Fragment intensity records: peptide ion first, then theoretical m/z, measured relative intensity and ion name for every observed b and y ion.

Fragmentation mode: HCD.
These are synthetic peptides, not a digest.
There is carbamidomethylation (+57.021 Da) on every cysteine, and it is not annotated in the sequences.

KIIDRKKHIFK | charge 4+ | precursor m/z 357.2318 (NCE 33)
mass_to_charge=147.113 | rel_int=6687 | id=y1; mass_to_charge=204.136 | rel_int=833 | id=y3++; mass_to_charge=272.666 | rel_int=1503 | id=y4++; mass_to_charge=294.181 | rel_int=10000 | id=y2; mass_to_charge=319.543 | rel_int=712 | id=y7+++; mass_to_charge=395.580 | rel_int=1563 | id=y9+++
mass_to_charge=407.265 | rel_int=2241 | id=y3; mass_to_charge=433.275 | rel_int=2600 | id=y10+++; mass_to_charge=470.297 | rel_int=909 | id=b4; mass_to_charge=478.811 | rel_int=1454 | id=y7++; mass_to_charge=536.325 | rel_int=3629 | id=y8++; mass_to_charge=544.324 | rel_int=1625 | id=y4
mass_to_charge=592.867 | rel_int=7526 | id=y9++; mass_to_charge=626.398 | rel_int=1014 | id=b5; mass_to_charge=754.493 | rel_int=2943 | id=b6

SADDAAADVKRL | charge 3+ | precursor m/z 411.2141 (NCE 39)
mass_to_charge=132.102 | rel_int=81 | id=y1; mass_to_charge=159.076 | rel_int=10000 | id=b2; mass_to_charge=258.187 | rel_int=2380 | id=y4++; mass_to_charge=274.103 | rel_int=2106 | id=b3; mass_to_charge=288.203 | rel_int=2274 | id=y2; mass_to_charge=315.700 | rel_int=1277 | id=y5++
mass_to_charge=351.219 | rel_int=2180 | id=y6++; mass_to_charge=386.737 | rel_int=1573 | id=y7++; mass_to_charge=389.130 | rel_int=148 | id=b4; mass_to_charge=416.298 | rel_int=4834 | id=y3; mass_to_charge=422.256 | rel_int=486 | id=y8++; mass_to_charge=460.167 | rel_int=118 | id=b5
mass_to_charge=479.769 | rel_int=169 | id=y9++; mass_to_charge=515.366 | rel_int=9019 | id=y4; mass_to_charge=537.283 | rel_int=66 | id=y10++; mass_to_charge=630.393 | rel_int=5928 | id=y5; mass_to_charge=701.430 | rel_int=7544 | id=y6; mass_to_charge=772.468 | rel_int=4995 | id=y7
mass_to_charge=843.505 | rel_int=1661 | id=y8; mass_to_charge=958.532 | rel_int=344 | id=y9; mass_to_charge=1073.559 | rel_int=74 | id=y10

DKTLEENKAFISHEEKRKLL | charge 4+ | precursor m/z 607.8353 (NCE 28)
mass_to_charge=132.102 | rel_int=114 | id=y1; mass_to_charge=187.144 | rel_int=1390 | id=y3++; mass_to_charge=244.129 | rel_int=1837 | id=b2; mass_to_charge=329.242 | rel_int=316 | id=y5++; mass_to_charge=345.177 | rel_int=807 | id=b3; mass_to_charge=393.763 | rel_int=363 | id=y6++
mass_to_charge=490.952 | rel_int=407 | id=y12+++; mass_to_charge=505.260 | rel_int=179 | id=b13+++; mass_to_charge=515.264 | rel_int=578 | id=b9++; mass_to_charge=526.814 | rel_int=950 | id=y8++; mass_to_charge=529.382 | rel_int=167 | id=y4; mass_to_charge=533.651 | rel_int=511 | id=y13+++
mass_to_charge=548.274 | rel_int=249 | id=b14+++; mass_to_charge=570.330 | rel_int=1472 | id=y9++; mass_to_charge=571.665 | rel_int=1610 | id=y14+++; mass_to_charge=587.304 | rel_int=585 | id=b5; mass_to_charge=588.798 | rel_int=231 | id=b10++; mass_to_charge=614.679 | rel_int=560 | id=y15+++
mass_to_charge=626.872 | rel_int=1497 | id=y10++; mass_to_charge=657.693 | rel_int=1316 | id=y16+++; mass_to_charge=695.388 | rel_int=2974 | id=y17+++; mass_to_charge=700.406 | rel_int=4597 | id=y11++; mass_to_charge=716.346 | rel_int=549 | id=b6; mass_to_charge=729.071 | rel_int=10000 | id=y18+++
mass_to_charge=735.925 | rel_int=5659 | id=y12++; mass_to_charge=757.386 | rel_int=229 | id=b13++; mass_to_charge=766.413 | rel_int=298 | id=b19+++; mass_to_charge=786.520 | rel_int=681 | id=y6; mass_to_charge=799.972 | rel_int=731 | id=y13++; mass_to_charge=830.389 | rel_int=217 | id=b7
mass_to_charge=856.994 | rel_int=559 | id=y14++; mass_to_charge=915.562 | rel_int=486 | id=y7; mass_to_charge=921.515 | rel_int=480 | id=y15++; mass_to_charge=958.484 | rel_int=240 | id=b8; mass_to_charge=986.037 | rel_int=1004 | id=y16++

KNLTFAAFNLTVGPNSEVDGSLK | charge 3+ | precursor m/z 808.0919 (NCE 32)
mass_to_charge=147.113 | rel_int=1429 | id=y1; mass_to_charge=243.145 | rel_int=426 | id=b2; mass_to_charge=260.197 | rel_int=525 | id=y2; mass_to_charge=356.229 | rel_int=704 | id=b3; mass_to_charge=404.250 | rel_int=2202 | id=y4; mass_to_charge=447.248 | rel_int=481 | id=b8++
mass_to_charge=457.277 | rel_int=765 | id=b4; mass_to_charge=504.269 | rel_int=887 | id=b9++; mass_to_charge=519.277 | rel_int=2903 | id=y5; mass_to_charge=523.262 | rel_int=3367 | id=y10++; mass_to_charge=551.772 | rel_int=1124 | id=y11++; mass_to_charge=560.811 | rel_int=1355 | id=b10++
mass_to_charge=601.307 | rel_int=660 | id=y12++; mass_to_charge=604.345 | rel_int=515 | id=b5; mass_to_charge=611.335 | rel_int=1135 | id=b11++; mass_to_charge=618.346 | rel_int=2360 | id=y6; mass_to_charge=675.382 | rel_int=1021 | id=b6; mass_to_charge=746.420 | rel_int=4795 | id=b7
mass_to_charge=834.420 | rel_int=2861 | id=y8; mass_to_charge=893.488 | rel_int=2607 | id=b8; mass_to_charge=948.463 | rel_int=1227 | id=y9; mass_to_charge=1007.531 | rel_int=3674 | id=b9; mass_to_charge=1045.516 | rel_int=5693 | id=y10; mass_to_charge=1102.537 | rel_int=10000 | id=y11
mass_to_charge=1120.615 | rel_int=917 | id=b10; mass_to_charge=1201.606 | rel_int=3308 | id=y12; mass_to_charge=1221.663 | rel_int=718 | id=b11; mass_to_charge=1302.654 | rel_int=1633 | id=y13

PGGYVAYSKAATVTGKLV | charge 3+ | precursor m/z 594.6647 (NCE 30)
mass_to_charge=118.086 | rel_int=1594 | id=y1; mass_to_charge=155.081 | rel_int=5054 | id=b2; mass_to_charge=212.103 | rel_int=3984 | id=b3; mass_to_charge=231.170 | rel_int=7153 | id=y2; mass_to_charge=359.265 | rel_int=1556 | id=y3; mass_to_charge=375.166 | rel_int=10000 | id=b4
mass_to_charge=416.287 | rel_int=2368 | id=y4; mass_to_charge=474.235 | rel_int=7642 | id=b5; mass_to_charge=494.314 | rel_int=1188 | id=y10++; mass_to_charge=497.753 | rel_int=2588 | id=b10++; mass_to_charge=533.272 | rel_int=2328 | id=b11++; mass_to_charge=537.830 | rel_int=1090 | id=y11++
mass_to_charge=545.272 | rel_int=8188 | id=b6; mass_to_charge=583.796 | rel_int=891 | id=b12++; mass_to_charge=616.403 | rel_int=2041 | id=y6; mass_to_charge=654.880 | rel_int=3889 | id=y13++; mass_to_charge=683.854 | rel_int=1742 | id=b14++; mass_to_charge=704.414 | rel_int=2593 | id=y14++
mass_to_charge=708.335 | rel_int=5889 | id=b7; mass_to_charge=712.364 | rel_int=1918 | id=b15++; mass_to_charge=717.451 | rel_int=3066 | id=y7; mass_to_charge=776.412 | rel_int=5698 | id=b16++; mass_to_charge=788.488 | rel_int=4255 | id=y8; mass_to_charge=795.367 | rel_int=1691 | id=b8
mass_to_charge=814.456 | rel_int=4224 | id=y16++; mass_to_charge=842.967 | rel_int=6548 | id=y17++; mass_to_charge=859.525 | rel_int=3938 | id=y9; mass_to_charge=923.462 | rel_int=1553 | id=b9; mass_to_charge=994.499 | rel_int=986 | id=b10; mass_to_charge=1065.536 | rel_int=896 | id=b11
mass_to_charge=1166.584 | rel_int=786 | id=b12

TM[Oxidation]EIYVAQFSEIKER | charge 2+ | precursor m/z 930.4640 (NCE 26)
mass_to_charge=175.119 | rel_int=1196 | id=y1; mass_to_charge=249.090 | rel_int=4011 | id=b2; mass_to_charge=304.162 | rel_int=1019 | id=y2; mass_to_charge=378.133 | rel_int=6860 | id=b3; mass_to_charge=432.257 | rel_int=2368 | id=y3; mass_to_charge=491.217 | rel_int=4944 | id=b4
mass_to_charge=545.341 | rel_int=1094 | id=y4; mass_to_charge=654.280 | rel_int=2125 | id=b5; mass_to_charge=674.383 | rel_int=427 | id=y5; mass_to_charge=685.359 | rel_int=508 | id=y11++; mass_to_charge=741.901 | rel_int=449 | id=y12++; mass_to_charge=753.349 | rel_int=2085 | id=b6
mass_to_charge=761.415 | rel_int=2600 | id=y6; mass_to_charge=806.422 | rel_int=1454 | id=y13++; mass_to_charge=824.386 | rel_int=936 | id=b7; mass_to_charge=908.484 | rel_int=4143 | id=y7; mass_to_charge=1036.542 | rel_int=5195 | id=y8; mass_to_charge=1099.513 | rel_int=375 | id=b9
mass_to_charge=1107.579 | rel_int=10000 | id=y9; mass_to_charge=1206.648 | rel_int=5312 | id=y10; mass_to_charge=1369.711 | rel_int=6899 | id=y11; mass_to_charge=1482.795 | rel_int=790 | id=y12; mass_to_charge=1611.838 | rel_int=450 | id=y13

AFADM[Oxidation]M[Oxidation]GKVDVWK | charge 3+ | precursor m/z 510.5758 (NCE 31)
mass_to_charge=147.113 | rel_int=2832 | id=y1; mass_to_charge=219.113 | rel_int=3909 | id=b2; mass_to_charge=290.150 | rel_int=192 | id=b3; mass_to_charge=333.192 | rel_int=2211 | id=y2; mass_to_charge=432.261 | rel_int=1337 | id=y3; mass_to_charge=489.758 | rel_int=406 | id=y8++
mass_to_charge=547.287 | rel_int=607 | id=y4; mass_to_charge=563.275 | rel_int=2218 | id=y9++; mass_to_charge=620.789 | rel_int=3293 | id=y10++; mass_to_charge=646.356 | rel_int=721 | id=y5; mass_to_charge=656.307 | rel_int=10000 | id=y11++; mass_to_charge=729.841 | rel_int=1194 | id=y12++
mass_to_charge=774.451 | rel_int=216 | id=y6; mass_to_charge=831.472 | rel_int=1142 | id=y7; mass_to_charge=978.508 | rel_int=390 | id=y8

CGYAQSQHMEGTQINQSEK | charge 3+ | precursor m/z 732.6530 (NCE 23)
mass_to_charge=147.113 | rel_int=301 | id=y1; mass_to_charge=218.059 | rel_int=2812 | id=b2; mass_to_charge=363.187 | rel_int=259 | id=y3; mass_to_charge=381.123 | rel_int=4915 | id=b3; mass_to_charge=452.160 | rel_int=1799 | id=b4; mass_to_charge=466.688 | rel_int=1018 | id=b8++
mass_to_charge=532.208 | rel_int=1304 | id=b9++; mass_to_charge=580.218 | rel_int=1000 | id=b5; mass_to_charge=596.729 | rel_int=2352 | id=b10++; mass_to_charge=605.289 | rel_int=2194 | id=y5; mass_to_charge=625.240 | rel_int=229 | id=b11++; mass_to_charge=675.764 | rel_int=475 | id=b12++
mass_to_charge=701.325 | rel_int=1628 | id=y12++; mass_to_charge=718.373 | rel_int=1603 | id=y6; mass_to_charge=739.793 | rel_int=1403 | id=b13++; mass_to_charge=765.354 | rel_int=265 | id=y13++; mass_to_charge=796.335 | rel_int=1249 | id=b14++; mass_to_charge=808.870 | rel_int=4871 | id=y14++
mass_to_charge=846.432 | rel_int=872 | id=y7; mass_to_charge=872.900 | rel_int=5000 | id=y15++; mass_to_charge=908.418 | rel_int=10000 | id=y16++; mass_to_charge=932.368 | rel_int=319 | id=b8; mass_to_charge=947.479 | rel_int=425 | id=y8; mass_to_charge=989.950 | rel_int=5557 | id=y17++
mass_to_charge=1004.501 | rel_int=1869 | id=y9; mass_to_charge=1018.461 | rel_int=2037 | id=y18++; mass_to_charge=1025.423 | rel_int=392 | id=b18++; mass_to_charge=1133.543 | rel_int=991 | id=y10

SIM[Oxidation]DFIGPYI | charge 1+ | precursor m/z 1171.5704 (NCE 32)
mass_to_charge=201.123 | rel_int=2307 | id=b2; mass_to_charge=295.165 | rel_int=2281 | id=y2; mass_to_charge=348.159 | rel_int=5952 | id=b3; mass_to_charge=392.218 | rel_int=5005 | id=y3; mass_to_charge=449.239 | rel_int=4563 | id=y4; mass_to_charge=463.186 | rel_int=10000 | id=b4
mass_to_charge=610.254 | rel_int=6909 | id=b5; mass_to_charge=723.338 | rel_int=966 | id=b6

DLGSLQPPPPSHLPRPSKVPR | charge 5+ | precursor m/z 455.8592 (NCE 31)
mass_to_charge=167.117 | rel_int=684 | id=y4+++; mass_to_charge=175.119 | rel_int=416 | id=y1; mass_to_charge=229.118 | rel_int=2408 | id=b2; mass_to_charge=272.172 | rel_int=324 | id=y2; mass_to_charge=286.140 | rel_int=1093 | id=b3; mass_to_charge=342.214 | rel_int=89 | id=y6++
mass_to_charge=373.172 | rel_int=1703 | id=b4; mass_to_charge=396.244 | rel_int=304 | id=y10+++; mass_to_charge=425.254 | rel_int=265 | id=y11+++; mass_to_charge=457.605 | rel_int=2136 | id=y12+++; mass_to_charge=468.791 | rel_int=2452 | id=y8++; mass_to_charge=486.256 | rel_int=969 | id=b5
mass_to_charge=489.956 | rel_int=9756 | id=y13+++; mass_to_charge=522.307 | rel_int=7646 | id=y14+++; mass_to_charge=525.333 | rel_int=934 | id=y9++; mass_to_charge=554.658 | rel_int=5044 | id=y15+++; mass_to_charge=593.862 | rel_int=698 | id=y10++; mass_to_charge=614.314 | rel_int=328 | id=b6
mass_to_charge=637.378 | rel_int=1156 | id=y11++; mass_to_charge=683.420 | rel_int=585 | id=y6; mass_to_charge=685.904 | rel_int=7295 | id=y12++; mass_to_charge=711.367 | rel_int=86 | id=b7; mass_to_charge=734.431 | rel_int=10000 | id=y13++; mass_to_charge=782.957 | rel_int=3838 | id=y14++

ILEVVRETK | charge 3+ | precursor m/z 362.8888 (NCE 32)
mass_to_charge=147.113 | rel_int=3206 | id=y1; mass_to_charge=189.105 | rel_int=44 | id=y3++; mass_to_charge=227.175 | rel_int=787 | id=b2; mass_to_charge=248.160 | rel_int=3672 | id=y2; mass_to_charge=267.156 | rel_int=63 | id=y4++; mass_to_charge=316.690 | rel_int=297 | id=y5++
mass_to_charge=366.224 | rel_int=1913 | id=y6++; mass_to_charge=377.203 | rel_int=301 | id=y3; mass_to_charge=430.745 | rel_int=2173 | id=y7++; mass_to_charge=487.287 | rel_int=1851 | id=y8++; mass_to_charge=533.304 | rel_int=2302 | id=y4; mass_to_charge=632.373 | rel_int=7065 | id=y5
mass_to_charge=731.441 | rel_int=10000 | id=y6; mass_to_charge=860.484 | rel_int=5391 | id=y7

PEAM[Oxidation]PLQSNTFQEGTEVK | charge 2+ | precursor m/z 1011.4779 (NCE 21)
mass_to_charge=147.113 | rel_int=779 | id=y1; mass_to_charge=227.103 | rel_int=630 | id=b2; mass_to_charge=246.181 | rel_int=1724 | id=y2; mass_to_charge=298.140 | rel_int=1912 | id=b3; mass_to_charge=375.224 | rel_int=434 | id=y3; mass_to_charge=445.175 | rel_int=10000 | id=b4
mass_to_charge=533.293 | rel_int=1855 | id=y5; mass_to_charge=655.312 | rel_int=1626 | id=b6; mass_to_charge=662.336 | rel_int=1011 | id=y6; mass_to_charge=783.371 | rel_int=2759 | id=b7; mass_to_charge=789.394 | rel_int=2274 | id=y14++; mass_to_charge=790.394 | rel_int=1008 | id=y7
mass_to_charge=862.912 | rel_int=1074 | id=y15++; mass_to_charge=870.403 | rel_int=1041 | id=b8; mass_to_charge=898.430 | rel_int=1613 | id=y16++; mass_to_charge=937.463 | rel_int=587 | id=y8; mass_to_charge=984.445 | rel_int=616 | id=b9; mass_to_charge=1038.510 | rel_int=742 | id=y9
mass_to_charge=1152.553 | rel_int=936 | id=y10; mass_to_charge=1232.562 | rel_int=515 | id=b11; mass_to_charge=1239.585 | rel_int=2922 | id=y11; mass_to_charge=1367.644 | rel_int=1562 | id=y12; mass_to_charge=1577.781 | rel_int=5254 | id=y14

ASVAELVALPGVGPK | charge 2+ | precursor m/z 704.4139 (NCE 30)
mass_to_charge=147.113 | rel_int=840 | id=y1; mass_to_charge=159.076 | rel_int=572 | id=b2; mass_to_charge=244.166 | rel_int=1371 | id=y2; mass_to_charge=258.145 | rel_int=2003 | id=b3; mass_to_charge=301.187 | rel_int=2297 | id=y3; mass_to_charge=329.182 | rel_int=1863 | id=b4
mass_to_charge=400.255 | rel_int=197 | id=y4; mass_to_charge=457.277 | rel_int=273 | id=y5; mass_to_charge=458.225 | rel_int=1656 | id=b5; mass_to_charge=554.330 | rel_int=10000 | id=y6; mass_to_charge=571.309 | rel_int=1646 | id=b6; mass_to_charge=667.414 | rel_int=4189 | id=y7
mass_to_charge=670.377 | rel_int=655 | id=b7; mass_to_charge=738.451 | rel_int=9229 | id=y8; mass_to_charge=741.414 | rel_int=822 | id=b8; mass_to_charge=837.519 | rel_int=7559 | id=y9; mass_to_charge=950.603 | rel_int=3635 | id=y10; mass_to_charge=1079.646 | rel_int=2035 | id=y11
mass_to_charge=1150.683 | rel_int=1522 | id=y12